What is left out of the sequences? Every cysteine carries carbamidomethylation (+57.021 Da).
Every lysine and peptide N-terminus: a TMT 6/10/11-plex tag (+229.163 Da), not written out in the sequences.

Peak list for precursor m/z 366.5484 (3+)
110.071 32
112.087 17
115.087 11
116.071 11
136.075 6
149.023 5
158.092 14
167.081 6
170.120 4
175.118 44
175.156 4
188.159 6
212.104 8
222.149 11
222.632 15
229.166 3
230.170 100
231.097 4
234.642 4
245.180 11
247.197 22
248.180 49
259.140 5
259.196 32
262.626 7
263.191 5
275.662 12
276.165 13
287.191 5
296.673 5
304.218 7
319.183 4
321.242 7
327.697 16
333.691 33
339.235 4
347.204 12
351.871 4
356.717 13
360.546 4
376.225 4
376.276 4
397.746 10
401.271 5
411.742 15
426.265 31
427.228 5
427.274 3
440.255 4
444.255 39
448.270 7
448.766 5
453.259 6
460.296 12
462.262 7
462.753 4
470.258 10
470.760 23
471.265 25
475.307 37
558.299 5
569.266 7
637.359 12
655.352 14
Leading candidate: GRPNPATR
Conf.: secure
Precursor mass error: -6.4 ppm | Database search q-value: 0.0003 | Taxon: Qipengyuania flava | Neutral mass: 1096.623 Da | Residues the ladder does not order: none
Marked peaks: 112.087 -> Imm-R-NH3 | 158.092 -> y1-NH3 | 175.118 -> y1 | 222.149 -> b2(2+) | 222.632 -> y4(2+) | 230.170 -> intact tag | 259.140 -> y2-NH3 | 259.196 -> a1 | 276.165 -> y2 | 287.191 -> b1 | 319.183 -> b4-NH3(2+) | 327.697 -> b4(2+) | 347.204 -> y3 | 360.546 -> parent-H2O(3+) | 376.225 -> b5(2+) | 411.742 -> b6(2+) | 426.265 -> b2-NH3 | 427.228 -> y4-NH3 | 444.255 -> y4 | 453.259 -> b7-H2O(2+) | 462.262 -> b7(2+) | 558.299 -> y5 | 637.359 -> b4-NH3 | 655.352 -> y6

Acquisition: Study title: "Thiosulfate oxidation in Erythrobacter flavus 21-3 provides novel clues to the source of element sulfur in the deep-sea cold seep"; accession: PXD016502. Sample from Qipengyuania flava. The sample: strain: 21-3; genome: CP032228; material: cells; genotype: wild type; medium: 2216E marine broth in artificial seawater. The proteins were cleaved with trypsin. Recorded with HCD fragmentation (instrument: Q Exactive Plus).